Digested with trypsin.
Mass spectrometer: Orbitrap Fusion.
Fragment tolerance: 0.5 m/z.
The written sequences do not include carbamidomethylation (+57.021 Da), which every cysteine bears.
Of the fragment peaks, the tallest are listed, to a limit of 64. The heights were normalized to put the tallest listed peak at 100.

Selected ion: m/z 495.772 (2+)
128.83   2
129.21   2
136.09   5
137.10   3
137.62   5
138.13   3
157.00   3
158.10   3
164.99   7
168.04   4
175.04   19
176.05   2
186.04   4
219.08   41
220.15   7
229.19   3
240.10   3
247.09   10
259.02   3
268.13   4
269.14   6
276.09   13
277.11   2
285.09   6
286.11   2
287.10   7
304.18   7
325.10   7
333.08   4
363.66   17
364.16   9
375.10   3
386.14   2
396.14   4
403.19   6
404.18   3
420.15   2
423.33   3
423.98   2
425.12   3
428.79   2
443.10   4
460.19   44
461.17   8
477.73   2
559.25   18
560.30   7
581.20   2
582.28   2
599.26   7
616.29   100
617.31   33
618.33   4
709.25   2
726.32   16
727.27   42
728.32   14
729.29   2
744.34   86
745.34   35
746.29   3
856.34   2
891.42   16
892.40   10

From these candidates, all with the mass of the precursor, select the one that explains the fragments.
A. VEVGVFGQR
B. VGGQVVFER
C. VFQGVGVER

Option C. Matching b and y ions: 3 for A, 6 for B and 10 for C.

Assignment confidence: 99%
What each peak is: 616.29 (y6) | 744.34 (y7) | 460.19 (y4) | 219.08 (a2) | 745.34 (y7 isotope) | 617.31 (y6 isotope) | 175.04 (y1) | 559.25 (y5) | 363.66 (y7-H2O++) | 891.42 (y8) | 726.32 (y7-H2O) | 892.40 (y8 isotope) | 247.09 (b2) | 461.17 (y4 isotope) | 599.26 (y6-NH3) | 287.10 (y2-NH3) | 304.18 (y2) | 403.19 (y3) | 375.10 (b3) | 386.14 (y3-NH3)